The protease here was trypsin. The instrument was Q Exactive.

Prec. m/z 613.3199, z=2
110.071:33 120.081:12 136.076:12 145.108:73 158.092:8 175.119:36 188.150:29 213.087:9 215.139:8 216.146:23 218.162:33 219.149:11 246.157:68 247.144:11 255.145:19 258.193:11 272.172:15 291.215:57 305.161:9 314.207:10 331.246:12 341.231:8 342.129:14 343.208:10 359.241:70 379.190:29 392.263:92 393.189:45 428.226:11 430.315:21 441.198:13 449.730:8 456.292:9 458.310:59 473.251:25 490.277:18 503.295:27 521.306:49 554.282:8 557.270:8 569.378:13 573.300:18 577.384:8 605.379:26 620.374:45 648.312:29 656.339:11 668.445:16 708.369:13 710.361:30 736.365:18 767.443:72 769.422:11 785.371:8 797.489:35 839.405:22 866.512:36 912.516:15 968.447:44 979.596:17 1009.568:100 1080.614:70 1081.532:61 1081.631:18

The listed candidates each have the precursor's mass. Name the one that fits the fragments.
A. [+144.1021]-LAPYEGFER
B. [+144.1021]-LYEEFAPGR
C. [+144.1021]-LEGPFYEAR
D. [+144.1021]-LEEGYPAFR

D, peptide [+144.1021]-LEEGYPAFR. Number of matched b and y ions: 3 for A, 3 for B, 5 for C and 8 for D.

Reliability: almost certain
Ion assignments: 175.119 y1; 490.277 y4; 710.361 y6; 839.405 y7; 968.447 y8; 258.193 b1; 573.300 b4; 736.365 b5; 158.092 y1-NH3; 305.161 y2-NH3; 473.251 y4-NH3; 359.241 a2; 708.369 a5; 120.081 immonium F; 136.076 immonium Y; 145.108 cleaved tag